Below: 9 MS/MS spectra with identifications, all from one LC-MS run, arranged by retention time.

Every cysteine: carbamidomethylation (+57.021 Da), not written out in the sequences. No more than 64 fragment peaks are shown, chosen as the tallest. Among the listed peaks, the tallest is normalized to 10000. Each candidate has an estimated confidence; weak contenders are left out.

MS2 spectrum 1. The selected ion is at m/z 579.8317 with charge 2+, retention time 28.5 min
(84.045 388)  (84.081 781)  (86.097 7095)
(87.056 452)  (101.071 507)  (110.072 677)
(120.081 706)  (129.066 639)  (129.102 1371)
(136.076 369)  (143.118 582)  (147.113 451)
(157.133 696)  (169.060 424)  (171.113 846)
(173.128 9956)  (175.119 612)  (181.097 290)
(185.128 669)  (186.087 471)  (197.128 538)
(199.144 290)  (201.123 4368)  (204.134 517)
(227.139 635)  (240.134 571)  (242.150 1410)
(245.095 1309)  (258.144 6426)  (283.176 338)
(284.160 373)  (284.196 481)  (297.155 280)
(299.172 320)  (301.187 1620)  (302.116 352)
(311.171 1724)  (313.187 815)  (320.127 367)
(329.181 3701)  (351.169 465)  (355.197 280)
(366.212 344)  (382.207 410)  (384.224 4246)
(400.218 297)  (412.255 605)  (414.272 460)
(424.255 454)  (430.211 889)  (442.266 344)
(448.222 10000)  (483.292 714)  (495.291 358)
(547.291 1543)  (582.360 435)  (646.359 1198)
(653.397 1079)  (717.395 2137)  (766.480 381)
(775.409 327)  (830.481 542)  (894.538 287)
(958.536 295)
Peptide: SLGAIAVVPM[+15.9949]GK, 99%
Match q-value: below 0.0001 | Neutral mass: 1157.649 Da
Ion assignments:
(84.045 388)(?)  (84.081 781)(K-NH3 immonium)  (86.097 7095)(L/I immonium)
(87.056 452)(?)  (101.071 507)(int GA-CO)  (110.072 677)(?)
(120.081 706)(?)  (129.066 639)(int GA)  (129.102 1371)(y1-H2O)
(136.076 369)(?)  (143.118 582)(int LG-CO)  (147.113 451)(y1)
(157.133 696)(int AI-CO)  (169.060 424)(?)  (171.113 846)(int LG)
(173.128 9956)(a2)  (175.119 612)(?)  (181.097 290)(?)
(185.128 669)(int AI)  (186.087 471)(?)  (197.128 538)(int VP)
(199.144 290)(int VV)  (201.123 4368)(b2)  (204.134 517)(y2)
(227.139 635)(?)  (240.134 571)(b3-H2O)  (242.150 1410)(int LGA)
(245.095 1309)(int PM[+15.9949])  (258.144 6426)(b3)  (283.176 338)(?)
(284.160 373)(?)  (284.196 481)(int IAV)  (297.155 280)(?)
(299.172 320)(?)  (301.187 1620)(a4)  (302.116 352)(int PM[+15.9949]G)
(311.171 1724)(b4-H2O)  (313.187 815)(int GAIA)  (320.127 367)(?)
(329.181 3701)(b4)  (351.169 465)(y3)  (355.197 280)(?)
(366.212 344)(?)  (382.207 410)(?)  (384.224 4246)(y4-CH4SO)
(400.218 297)(?)  (412.255 605)(?)  (414.272 460)(a5)
(424.255 454)(b5-H2O)  (430.211 889)(y4-H2O)  (442.266 344)(b5)
(448.222 10000)(y4)  (483.292 714)(y5-CH4SO)  (495.291 358)(b6-H2O)
(547.291 1543)(y5)  (582.360 435)(y6-CH4SO)  (646.359 1198)(y6)
(653.397 1079)(y7-CH4SO)  (717.395 2137)(y7)  (766.480 381)(y8-CH4SO)
(775.409 327)(?)  (830.481 542)(y8)  (894.538 287)(y10-CH4SO)
(958.536 295)(y10)

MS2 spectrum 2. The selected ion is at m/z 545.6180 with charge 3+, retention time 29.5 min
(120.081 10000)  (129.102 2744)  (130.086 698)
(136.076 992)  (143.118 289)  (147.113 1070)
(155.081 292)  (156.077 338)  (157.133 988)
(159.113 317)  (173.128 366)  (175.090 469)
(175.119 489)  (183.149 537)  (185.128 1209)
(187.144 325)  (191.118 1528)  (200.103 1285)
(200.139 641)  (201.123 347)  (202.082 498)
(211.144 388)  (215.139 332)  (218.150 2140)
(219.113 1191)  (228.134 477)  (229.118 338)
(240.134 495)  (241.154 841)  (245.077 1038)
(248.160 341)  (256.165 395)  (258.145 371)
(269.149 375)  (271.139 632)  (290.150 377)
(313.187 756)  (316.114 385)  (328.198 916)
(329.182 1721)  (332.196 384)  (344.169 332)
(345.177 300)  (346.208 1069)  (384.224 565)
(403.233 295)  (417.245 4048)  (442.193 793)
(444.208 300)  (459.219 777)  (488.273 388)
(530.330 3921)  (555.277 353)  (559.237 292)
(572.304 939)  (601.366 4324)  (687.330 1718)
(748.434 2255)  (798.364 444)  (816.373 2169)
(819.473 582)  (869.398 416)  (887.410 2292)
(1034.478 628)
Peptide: KESNLDEAFALAQAK, 99%
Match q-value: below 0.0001 | Neutral mass: 1633.832 Da
Ion assignments:
(120.081 10000)(F immonium)  (129.102 2744)(y1-H2O)  (130.086 698)(y1-NH3)
(136.076 992)(?)  (143.118 289)(?)  (147.113 1070)(y1)
(155.081 292)(?)  (156.077 338)(?)  (157.133 988)(int AL-CO)
(159.113 317)(?)  (173.128 366)(?)  (175.090 469)(?)
(175.119 489)(?)  (183.149 537)(?)  (185.128 1209)(int AL)
(187.144 325)(?)  (191.118 1528)(int AF-CO)  (200.103 1285)(int AQ)
(200.139 641)(y2-H2O)  (201.123 347)(y2-NH3)  (202.082 498)(int SN)
(211.144 388)(?)  (215.139 332)(?)  (218.150 2140)(y2)
(219.113 1191)(int AF)  (228.134 477)(int NL)  (229.118 338)(int LD)
(240.134 495)(b2-H2O)  (241.154 841)(?)  (245.077 1038)(int DE)
(248.160 341)(?)  (256.165 395)(int ALA)  (258.145 371)(b2)
(269.149 375)(?)  (271.139 632)(int AQA)  (290.150 377)(int AFA)
(313.187 756)(int LAQ)  (316.114 385)(int DEA)  (328.198 916)(y3-H2O)
(329.182 1721)(y3-NH3)  (332.196 384)(int FAL)  (344.169 332)(b6 2+)
(345.177 300)(b3)  (346.208 1069)(y3)  (384.224 565)(int ALAQ)
(403.233 295)(int AFAL)  (417.245 4048)(y4)  (442.193 793)(b4-NH3)
(444.208 300)(b8 2+)  (459.219 777)(b4)  (488.273 388)(?)
(530.330 3921)(y5)  (555.277 353)(b5-NH3)  (559.237 292)(?)
(572.304 939)(b5)  (601.366 4324)(y6)  (687.330 1718)(b6)
(748.434 2255)(y7)  (798.364 444)(b7-H2O)  (816.373 2169)(b7)
(819.473 582)(y8)  (869.398 416)(b8-H2O)  (887.410 2292)(b8)
(1034.478 628)(b9)

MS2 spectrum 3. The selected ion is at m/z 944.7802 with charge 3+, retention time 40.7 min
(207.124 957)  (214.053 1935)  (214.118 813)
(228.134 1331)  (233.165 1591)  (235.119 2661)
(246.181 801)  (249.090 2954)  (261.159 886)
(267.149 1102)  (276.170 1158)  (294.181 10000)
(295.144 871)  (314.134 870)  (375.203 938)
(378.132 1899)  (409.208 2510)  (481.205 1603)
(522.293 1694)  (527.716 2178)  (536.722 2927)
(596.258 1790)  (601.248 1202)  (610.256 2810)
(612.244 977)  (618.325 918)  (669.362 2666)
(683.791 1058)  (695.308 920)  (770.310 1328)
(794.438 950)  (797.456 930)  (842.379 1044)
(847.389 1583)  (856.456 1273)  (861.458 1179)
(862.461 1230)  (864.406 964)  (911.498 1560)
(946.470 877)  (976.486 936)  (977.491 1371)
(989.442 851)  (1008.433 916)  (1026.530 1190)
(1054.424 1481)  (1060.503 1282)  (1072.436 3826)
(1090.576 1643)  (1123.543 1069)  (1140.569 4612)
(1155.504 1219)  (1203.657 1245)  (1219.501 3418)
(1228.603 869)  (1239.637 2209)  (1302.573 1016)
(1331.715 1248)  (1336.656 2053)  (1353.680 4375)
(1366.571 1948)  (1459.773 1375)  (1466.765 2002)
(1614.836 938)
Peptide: TM[+15.9949]EPHSASSQFFINVNDNKFLDFK, 99%
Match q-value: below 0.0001 | Neutral mass: 2831.319 Da
Ion assignments:
(207.124 957)(int PH-CO)  (214.053 1935)(?)  (214.118 813)(int NV)
(228.134 1331)(int IN)  (233.165 1591)(int FI-CO)  (235.119 2661)(int PH)
(246.181 801)(?)  (249.090 2954)(b2)  (261.159 886)(int FI)
(267.149 1102)(int FF-CO)  (276.170 1158)(y2-H2O)  (294.181 10000)(y2)
(295.144 871)(int FF)  (314.134 870)(b3-CH4SO)  (375.203 938)(int FIN)
(378.132 1899)(b3)  (409.208 2510)(y3)  (481.205 1603)(?)
(522.293 1694)(y4)  (527.716 2178)(b10-H2O 2+)  (536.722 2927)(b10 2+)
(596.258 1790)(?)  (601.248 1202)(b11-H2O 2+)  (610.256 2810)(b11 2+)
(612.244 977)(b5)  (618.325 918)(?)  (669.362 2666)(y5)
(683.791 1058)(b12 2+)  (695.308 920)(?)  (770.310 1328)(b7)
(794.438 950)(?)  (797.456 930)(y6)  (842.379 1044)(?)
(847.389 1583)(?)  (856.456 1273)(?)  (861.458 1179)(?)
(862.461 1230)(?)  (864.406 964)(?)  (911.498 1560)(y7)
(946.470 877)(?)  (976.486 936)(?)  (977.491 1371)(?)
(989.442 851)(?)  (1008.433 916)(b10-CH4SO)  (1026.530 1190)(y8)
(1054.424 1481)(b10-H2O)  (1060.503 1282)(?)  (1072.436 3826)(b10)
(1090.576 1643)(?)  (1123.543 1069)(y9-NH3)  (1140.569 4612)(y9)
(1155.504 1219)(b11-CH4SO)  (1203.657 1245)(?)  (1219.501 3418)(b11)
(1228.603 869)(?)  (1239.637 2209)(y10)  (1302.573 1016)(b12-CH4SO)
(1331.715 1248)(?)  (1336.656 2053)(y11-NH3)  (1353.680 4375)(y11)
(1366.571 1948)(b12)  (1459.773 1375)(?)  (1466.765 2002)(y12)
(1614.836 938)(?)

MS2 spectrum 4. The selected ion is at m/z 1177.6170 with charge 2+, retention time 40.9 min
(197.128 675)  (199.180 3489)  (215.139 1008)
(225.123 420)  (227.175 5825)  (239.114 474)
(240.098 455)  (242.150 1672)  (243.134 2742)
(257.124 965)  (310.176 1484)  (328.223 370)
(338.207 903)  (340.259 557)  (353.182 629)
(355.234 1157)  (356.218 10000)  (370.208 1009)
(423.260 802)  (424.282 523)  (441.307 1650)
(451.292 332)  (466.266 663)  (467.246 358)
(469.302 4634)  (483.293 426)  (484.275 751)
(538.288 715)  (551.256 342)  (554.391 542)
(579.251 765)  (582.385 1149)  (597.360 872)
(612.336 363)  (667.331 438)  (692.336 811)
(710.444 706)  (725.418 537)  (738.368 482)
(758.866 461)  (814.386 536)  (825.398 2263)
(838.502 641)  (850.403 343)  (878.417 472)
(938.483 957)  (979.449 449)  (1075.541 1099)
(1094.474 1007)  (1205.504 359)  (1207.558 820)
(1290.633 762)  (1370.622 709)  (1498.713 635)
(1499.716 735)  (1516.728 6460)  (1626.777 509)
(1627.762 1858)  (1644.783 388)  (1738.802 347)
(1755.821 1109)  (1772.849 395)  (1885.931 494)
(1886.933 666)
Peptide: ILEILQQPESQHISAEDLYK, 99%
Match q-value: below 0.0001 | Neutral mass: 2353.219 Da
Ion assignments:
(197.128 675)(?)  (199.180 3489)(a2)  (215.139 1008)(int LE-CO)
(225.123 420)(int LE-H2O)  (227.175 5825)(b2)  (239.114 474)(?)
(240.098 455)(?)  (242.150 1672)(int LQ)  (243.134 2742)(int LE)
(257.124 965)(int QQ)  (310.176 1484)(y2)  (328.223 370)(a3)
(338.207 903)(b3-H2O)  (340.259 557)(?)  (353.182 629)(?)
(355.234 1157)(int ILQ)  (356.218 10000)(b3)  (370.208 1009)(int LQQ)
(423.260 802)(y3)  (424.282 523)(?)  (441.307 1650)(a4)
(451.292 332)(b4-H2O)  (466.266 663)(?)  (467.246 358)(?)
(469.302 4634)(b4)  (483.293 426)(int ILQQ)  (484.275 751)(int EILQ)
(538.288 715)(y4)  (551.256 342)(?)  (554.391 542)(a5)
(579.251 765)(int PESQH)  (582.385 1149)(b5)  (597.360 872)(?)
(612.336 363)(?)  (667.331 438)(y5)  (692.336 811)(int PESQHI)
(710.444 706)(b6)  (725.418 537)(?)  (738.368 482)(y6)
(758.866 461)(y13 2+)  (814.386 536)(y14-NH3 2+)  (825.398 2263)(y7)
(838.502 641)(b7)  (850.403 343)(?)  (878.417 472)(y15-NH3 2+)
(938.483 957)(y8)  (979.449 449)(?)  (1075.541 1099)(y9)
(1094.474 1007)(?)  (1205.504 359)(?)  (1207.558 820)(?)
(1290.633 762)(y11)  (1370.622 709)(?)  (1498.713 635)(y13-H2O)
(1499.716 735)(y13-H2O isotope)  (1516.728 6460)(y13)  (1626.777 509)(y14-H2O)
(1627.762 1858)(y14-NH3)  (1644.783 388)(y14)  (1738.802 347)(?)
(1755.821 1109)(y15-NH3)  (1772.849 395)(y15)  (1885.931 494)(y16)
(1886.933 666)(y16 isotope)

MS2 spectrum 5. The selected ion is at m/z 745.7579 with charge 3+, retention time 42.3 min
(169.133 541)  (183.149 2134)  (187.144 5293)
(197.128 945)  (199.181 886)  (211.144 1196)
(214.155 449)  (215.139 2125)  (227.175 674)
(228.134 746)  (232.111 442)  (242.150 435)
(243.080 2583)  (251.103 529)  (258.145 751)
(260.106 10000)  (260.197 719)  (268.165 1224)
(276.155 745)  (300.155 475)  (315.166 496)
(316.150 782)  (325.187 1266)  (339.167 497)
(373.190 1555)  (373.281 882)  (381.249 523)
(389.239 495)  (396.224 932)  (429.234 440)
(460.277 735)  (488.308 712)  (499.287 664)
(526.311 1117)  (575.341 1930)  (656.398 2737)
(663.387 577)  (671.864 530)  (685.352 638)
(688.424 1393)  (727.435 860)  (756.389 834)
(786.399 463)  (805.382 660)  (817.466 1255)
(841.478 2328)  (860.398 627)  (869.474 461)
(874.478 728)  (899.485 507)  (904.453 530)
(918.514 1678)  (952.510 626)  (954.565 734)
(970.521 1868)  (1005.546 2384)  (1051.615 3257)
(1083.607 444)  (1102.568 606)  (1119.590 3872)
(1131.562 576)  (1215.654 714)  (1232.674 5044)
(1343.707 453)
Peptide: TIADAKADLALTPLNAPVAIEK, 99%
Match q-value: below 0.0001 | Neutral mass: 2234.252 Da
Ion assignments:
(169.133 541)(?)  (183.149 2134)(?)  (187.144 5293)(a2)
(197.128 945)(b2-H2O)  (199.181 886)(?)  (211.144 1196)(?)
(214.155 449)(?)  (215.139 2125)(b2)  (227.175 674)(?)
(228.134 746)(?)  (232.111 442)(?)  (242.150 435)(?)
(243.080 2583)(?)  (251.103 529)(?)  (258.145 751)(y2-H2O)
(260.106 10000)(?)  (260.197 719)(?)  (268.165 1224)(b3-H2O)
(276.155 745)(y2)  (300.155 475)(int IAD)  (315.166 496)(int DAK)
(316.150 782)(?)  (325.187 1266)(int PLN)  (339.167 497)(?)
(373.190 1555)(?)  (373.281 882)(?)  (381.249 523)(int PVAI)
(389.239 495)(y3)  (396.224 932)(int PLNA)  (429.234 440)(?)
(460.277 735)(y4)  (488.308 712)(?)  (499.287 664)(?)
(526.311 1117)(y10 2+)  (575.341 1930)(?)  (656.398 2737)(y6)
(663.387 577)(?)  (671.864 530)(?)  (685.352 638)(?)
(688.424 1393)(?)  (727.435 860)(y7)  (756.389 834)(?)
(786.399 463)(b8)  (805.382 660)(?)  (817.466 1255)(?)
(841.478 2328)(y8)  (860.398 627)(?)  (869.474 461)(?)
(874.478 728)(?)  (899.485 507)(b9)  (904.453 530)(?)
(918.514 1678)(?)  (952.510 626)(b10-H2O)  (954.565 734)(y9)
(970.521 1868)(b10)  (1005.546 2384)(?)  (1051.615 3257)(y10)
(1083.607 444)(b11)  (1102.568 606)(?)  (1119.590 3872)(?)
(1131.562 576)(?)  (1215.654 714)(?)  (1232.674 5044)(?)
(1343.707 453)(?)
Likely co-fragmented peptide: MQLNSTEISDLIK/2 at m/z 746.39, with b2 (260.11) | y2 (260.20) | b3 (373.19) | y3 (373.28) | y4 (488.31) | y5 (575.34) | y6 (688.42) | y7 (817.47) | y8 (918.51) | y9 (1005.55) | y10 (1119.59) | y11 (1232.67)

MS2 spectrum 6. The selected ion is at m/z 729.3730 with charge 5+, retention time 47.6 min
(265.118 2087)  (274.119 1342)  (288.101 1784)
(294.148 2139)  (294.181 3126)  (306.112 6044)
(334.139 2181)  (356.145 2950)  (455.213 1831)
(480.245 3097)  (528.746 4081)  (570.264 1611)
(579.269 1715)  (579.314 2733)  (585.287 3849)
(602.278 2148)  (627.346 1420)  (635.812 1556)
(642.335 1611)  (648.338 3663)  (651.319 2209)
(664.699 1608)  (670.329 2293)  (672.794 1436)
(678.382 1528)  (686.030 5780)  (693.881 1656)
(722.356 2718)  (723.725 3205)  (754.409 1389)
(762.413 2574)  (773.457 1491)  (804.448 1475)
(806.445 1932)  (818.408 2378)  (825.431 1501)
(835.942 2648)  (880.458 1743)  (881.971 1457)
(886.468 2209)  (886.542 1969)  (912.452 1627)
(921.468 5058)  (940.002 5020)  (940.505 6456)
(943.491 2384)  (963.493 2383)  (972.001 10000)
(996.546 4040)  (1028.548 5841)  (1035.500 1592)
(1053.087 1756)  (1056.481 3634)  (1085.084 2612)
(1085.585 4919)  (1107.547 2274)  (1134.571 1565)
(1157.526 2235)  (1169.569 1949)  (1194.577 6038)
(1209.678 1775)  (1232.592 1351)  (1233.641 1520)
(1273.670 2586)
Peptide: GM[+15.9949]TPEEVKDTGAEILLGNTFHLWLRPGQEIM[+15.9949]K, 90%
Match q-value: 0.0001 | Neutral mass: 3641.829 Da
Ion assignments:
(265.118 2087)(?)  (274.119 1342)(?)  (288.101 1784)(b3-H2O)
(294.148 2139)(y2)  (294.181 3126)(?)  (306.112 6044)(b3)
(334.139 2181)(?)  (356.145 2950)(int PEE)  (455.213 1831)(int PEEV)
(480.245 3097)(?)  (528.746 4081)(?)  (570.264 1611)(?)
(579.269 1715)(?)  (579.314 2733)(?)  (585.287 3849)(?)
(602.278 2148)(?)  (627.346 1420)(?)  (635.812 1556)(?)
(642.335 1611)(?)  (648.338 3663)(y16 3+)  (651.319 2209)(?)
(664.699 1608)(?)  (670.329 2293)(?)  (672.794 1436)(?)
(678.382 1528)(?)  (686.030 5780)(y17 3+)  (693.881 1656)(y11 2+)
(722.356 2718)(?)  (723.725 3205)(y18 3+)  (754.409 1389)(y7-CH4SO)
(762.413 2574)(y12 2+)  (773.457 1491)(?)  (804.448 1475)(?)
(806.445 1932)(?)  (818.408 2378)(y7)  (825.431 1501)(?)
(835.942 2648)(y13 2+)  (880.458 1743)(?)  (881.971 1457)(?)
(886.468 2209)(y14 2+)  (886.542 1969)(?)  (912.452 1627)(?)
(921.468 5058)(?)  (940.002 5020)(y16-CH4SO 2+)  (940.505 6456)(y16-CH4SO 2+ isotope)
(943.491 2384)(y15 2+)  (963.493 2383)(y16-NH3 2+)  (972.001 10000)(y16 2+)
(996.546 4040)(y17-CH4SO 2+)  (1028.548 5841)(y17 2+)  (1035.500 1592)(?)
(1053.087 1756)(y18-CH4SO 2+)  (1056.481 3634)(?)  (1085.084 2612)(y18 2+)
(1085.585 4919)(y18 2+ isotope)  (1107.547 2274)(?)  (1134.571 1565)(?)
(1157.526 2235)(?)  (1169.569 1949)(?)  (1194.577 6038)(?)
(1209.678 1775)(y10-CH4SO)  (1232.592 1351)(?)  (1233.641 1520)(?)
(1273.670 2586)(y10)
Likely co-fragmented peptide: YTSWDQVVADFK/2 at m/z 729.85, with b2 (265.12) | y2 (294.18) | y4 (480.25) | y5 (579.31) | y6 (678.38) | y7 (806.45) | y8 (921.47) | y9 (1107.55) | y10 (1194.58)

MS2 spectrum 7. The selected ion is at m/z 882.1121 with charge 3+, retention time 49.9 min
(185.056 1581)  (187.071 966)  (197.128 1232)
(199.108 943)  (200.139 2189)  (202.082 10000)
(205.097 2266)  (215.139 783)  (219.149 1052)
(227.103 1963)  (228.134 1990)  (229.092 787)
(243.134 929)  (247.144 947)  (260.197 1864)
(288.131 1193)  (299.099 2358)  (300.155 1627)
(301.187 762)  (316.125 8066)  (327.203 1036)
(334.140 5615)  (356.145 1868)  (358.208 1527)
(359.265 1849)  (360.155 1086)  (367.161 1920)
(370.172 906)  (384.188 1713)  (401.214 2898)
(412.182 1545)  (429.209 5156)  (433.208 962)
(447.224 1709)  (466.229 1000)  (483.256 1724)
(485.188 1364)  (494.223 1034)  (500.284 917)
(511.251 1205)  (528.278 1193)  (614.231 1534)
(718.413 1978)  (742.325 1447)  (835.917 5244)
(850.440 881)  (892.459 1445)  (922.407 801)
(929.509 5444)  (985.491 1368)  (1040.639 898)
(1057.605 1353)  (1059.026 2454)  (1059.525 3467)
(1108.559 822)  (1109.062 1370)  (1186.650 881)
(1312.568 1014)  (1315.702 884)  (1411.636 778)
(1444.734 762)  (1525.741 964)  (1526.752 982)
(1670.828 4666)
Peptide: SNNLVFGELPEEEEKPNPFDVLK, 99%
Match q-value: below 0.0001 | Neutral mass: 2643.314 Da
Ion assignments:
(185.056 1581)(b2-NH3)  (187.071 966)(int GE)  (197.128 1232)(?)
(199.108 943)(int PE-CO)  (200.139 2189)(int NL-CO)  (202.082 10000)(b2)
(205.097 2266)(int FG)  (215.139 783)(int EL-CO)  (219.149 1052)(int VF-CO)
(227.103 1963)(int PE)  (228.134 1990)(int NL)  (229.092 787)(int NN)
(243.134 929)(int EL)  (247.144 947)(int VF)  (260.197 1864)(y2)
(288.131 1193)(a3)  (299.099 2358)(b3-NH3)  (300.155 1627)(int GEL)
(301.187 762)(?)  (316.125 8066)(b3)  (327.203 1036)(int NLV)
(334.140 5615)(int FGE)  (356.145 1868)(int PEE)  (358.208 1527)(?)
(359.265 1849)(y3)  (360.155 1086)(int PFD)  (367.161 1920)(?)
(370.172 906)(?)  (384.188 1713)(?)  (401.214 2898)(a4)
(412.182 1545)(b4-NH3)  (429.209 5156)(b4)  (433.208 962)(int VFGE)
(447.224 1709)(int FGEL)  (466.229 1000)(?)  (483.256 1724)(?)
(485.188 1364)(int PEEE)  (494.223 1034)(?)  (500.284 917)(a5)
(511.251 1205)(b5-NH3)  (528.278 1193)(b5)  (614.231 1534)(int PEEEE)
(718.413 1978)(y6)  (742.325 1447)(int PEEEEK)  (835.917 5244)(y14 2+)
(850.440 881)(?)  (892.459 1445)(y15 2+)  (922.407 801)(?)
(929.509 5444)(y8)  (985.491 1368)(y17 2+)  (1040.639 898)(?)
(1057.605 1353)(y9)  (1059.026 2454)(y18 2+)  (1059.525 3467)(y18 2+ isotope)
(1108.559 822)(y19 2+)  (1109.062 1370)(y19 2+ isotope)  (1186.650 881)(y10)
(1312.568 1014)(?)  (1315.702 884)(?)  (1411.636 778)(?)
(1444.734 762)(y12)  (1525.741 964)(?)  (1526.752 982)(?)
(1670.828 4666)(y14)

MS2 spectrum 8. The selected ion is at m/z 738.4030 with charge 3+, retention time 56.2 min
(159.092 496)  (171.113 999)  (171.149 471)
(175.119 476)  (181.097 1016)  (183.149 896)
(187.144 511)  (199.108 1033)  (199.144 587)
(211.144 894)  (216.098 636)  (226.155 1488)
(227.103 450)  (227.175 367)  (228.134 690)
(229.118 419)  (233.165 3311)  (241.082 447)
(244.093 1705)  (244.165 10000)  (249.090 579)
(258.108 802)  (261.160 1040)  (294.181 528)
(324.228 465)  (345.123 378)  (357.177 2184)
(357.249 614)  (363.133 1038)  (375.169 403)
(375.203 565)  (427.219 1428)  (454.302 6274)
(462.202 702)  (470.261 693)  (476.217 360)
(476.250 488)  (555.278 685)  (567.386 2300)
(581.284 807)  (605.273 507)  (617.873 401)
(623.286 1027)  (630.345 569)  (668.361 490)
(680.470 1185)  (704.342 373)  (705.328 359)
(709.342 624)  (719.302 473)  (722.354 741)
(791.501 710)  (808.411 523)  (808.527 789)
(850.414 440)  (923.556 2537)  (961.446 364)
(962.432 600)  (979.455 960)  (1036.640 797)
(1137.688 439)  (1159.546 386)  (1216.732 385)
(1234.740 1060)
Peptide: FINTM[+15.9949]VQEPTIDQLLPLPK, 99%
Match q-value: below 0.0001 | Neutral mass: 2212.187 Da
Ion assignments:
(159.092 496)(?)  (171.113 999)(int PT-CO)  (171.149 471)(?)
(175.119 476)(?)  (181.097 1016)(int PT-H2O)  (183.149 896)(int LP-CO)
(187.144 511)(?)  (199.108 1033)(int PT)  (199.144 587)(?)
(211.144 894)(int LP)  (216.098 636)(int NT)  (226.155 1488)(y2-H2O)
(227.103 450)(int EP)  (227.175 367)(int LL)  (228.134 690)(int IN)
(229.118 419)(int ID)  (233.165 3311)(a2)  (241.082 447)(?)
(244.093 1705)(int DQ)  (244.165 10000)(y2)  (249.090 579)(int TM[+15.9949])
(258.108 802)(int QE)  (261.160 1040)(b2)  (294.181 528)(?)
(324.228 465)(int LLP)  (345.123 378)(int NTM[+15.9949]-H2O)  (357.177 2184)(int VQE)
(357.249 614)(y3)  (363.133 1038)(int NTM[+15.9949])  (375.169 403)(int M[+15.9949]VQ)
(375.203 565)(b3)  (427.219 1428)(int PTID)  (454.302 6274)(y4)
(462.202 702)(int NTM[+15.9949]V)  (470.261 693)(int IDQL)  (476.217 360)(int INTM[+15.9949])
(476.250 488)(b4)  (555.278 685)(int PTIDQ)  (567.386 2300)(y5)
(581.284 807)(?)  (605.273 507)(b5-H2O)  (617.873 401)(y11 2+)
(623.286 1027)(b5)  (630.345 569)(?)  (668.361 490)(int PTIDQL)
(680.470 1185)(y6)  (704.342 373)(b6-H2O)  (705.328 359)(b6-NH3)
(709.342 624)(?)  (719.302 473)(?)  (722.354 741)(b6)
(791.501 710)(y7-NH3)  (808.411 523)(?)  (808.527 789)(y7)
(850.414 440)(b7)  (923.556 2537)(y8)  (961.446 364)(b8-H2O)
(962.432 600)(b8-NH3)  (979.455 960)(b8)  (1036.640 797)(y9)
(1137.688 439)(y10)  (1159.546 386)(b10-H2O)  (1216.732 385)(y11-H2O)
(1234.740 1060)(y11)

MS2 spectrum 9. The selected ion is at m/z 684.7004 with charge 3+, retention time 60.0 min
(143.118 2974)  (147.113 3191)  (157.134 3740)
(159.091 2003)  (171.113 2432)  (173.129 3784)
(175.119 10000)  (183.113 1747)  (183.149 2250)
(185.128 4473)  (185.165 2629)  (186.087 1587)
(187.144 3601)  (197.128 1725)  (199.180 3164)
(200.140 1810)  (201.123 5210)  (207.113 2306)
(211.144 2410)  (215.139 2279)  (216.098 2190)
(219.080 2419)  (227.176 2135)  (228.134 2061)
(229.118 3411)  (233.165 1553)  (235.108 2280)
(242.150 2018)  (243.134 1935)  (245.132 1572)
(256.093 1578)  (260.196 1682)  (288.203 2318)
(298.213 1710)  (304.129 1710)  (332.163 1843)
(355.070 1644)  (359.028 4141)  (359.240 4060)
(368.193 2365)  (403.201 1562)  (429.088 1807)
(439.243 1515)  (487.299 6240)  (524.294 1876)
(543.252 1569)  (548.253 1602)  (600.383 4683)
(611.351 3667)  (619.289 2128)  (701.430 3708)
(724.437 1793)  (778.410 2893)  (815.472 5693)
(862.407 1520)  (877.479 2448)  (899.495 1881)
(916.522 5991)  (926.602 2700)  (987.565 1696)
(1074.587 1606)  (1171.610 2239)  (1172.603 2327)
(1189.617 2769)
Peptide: LSFSMLAIDSATNTLQAIR, 99%
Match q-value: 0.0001 | Neutral mass: 2051.079 Da
Ion assignments:
(143.118 2974)(?)  (147.113 3191)(?)  (157.134 3740)(?)
(159.091 2003)(?)  (171.113 2432)(?)  (173.129 3784)(a2)
(175.119 10000)(y1)  (183.113 1747)(b2-H2O)  (183.149 2250)(?)
(185.128 4473)(?)  (185.165 2629)(?)  (186.087 1587)(?)
(187.144 3601)(?)  (197.128 1725)(?)  (199.180 3164)(?)
(200.140 1810)(?)  (201.123 5210)(b2)  (207.113 2306)(?)
(211.144 2410)(?)  (215.139 2279)(?)  (216.098 2190)(?)
(219.080 2419)(?)  (227.176 2135)(?)  (228.134 2061)(?)
(229.118 3411)(?)  (233.165 1553)(?)  (235.108 2280)(?)
(242.150 2018)(?)  (243.134 1935)(?)  (245.132 1572)(?)
(256.093 1578)(?)  (260.196 1682)(?)  (288.203 2318)(y2)
(298.213 1710)(int LAI)  (304.129 1710)(?)  (332.163 1843)(int SML)
(355.070 1644)(?)  (359.028 4141)(?)  (359.240 4060)(y3)
(368.193 2365)(?)  (403.201 1562)(int SMLA)  (429.088 1807)(?)
(439.243 1515)(?)  (487.299 6240)(y4)  (524.294 1876)(?)
(543.252 1569)(?)  (548.253 1602)(b5-H2O)  (600.383 4683)(y5)
(611.351 3667)(?)  (619.289 2128)(?)  (701.430 3708)(y6)
(724.437 1793)(?)  (778.410 2893)(?)  (815.472 5693)(y7)
(862.407 1520)(?)  (877.479 2448)(?)  (899.495 1881)(y8-NH3)
(916.522 5991)(y8)  (926.602 2700)(?)  (987.565 1696)(y9)
(1074.587 1606)(y10)  (1171.610 2239)(y11-H2O)  (1172.603 2327)(y11-H2O isotope)
(1189.617 2769)(y11)

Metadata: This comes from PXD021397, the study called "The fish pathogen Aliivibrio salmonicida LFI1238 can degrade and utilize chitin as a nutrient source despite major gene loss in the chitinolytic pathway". Origin (species): Aliivibrio salmonicida LFI1238. Cultures in minimal medium with 1% beta-chitin harvested at mid-exponential phase; supernatant, pellet and chitin-bound fractions; BugBuster lysis, TCA precipitation, short SDS-gel cleanup, in-gel trypsin digestion, C18 ZipTip; label-free LC-MS/MS on Q Exactive. Sample details: strain: LFI1238; medium: minimal medium with 1% beta-chitin as sole carbon source; time: mid-exponential phase. The enzyme used for digestion was trypsin. Acquisition: HCD on Q Exactive.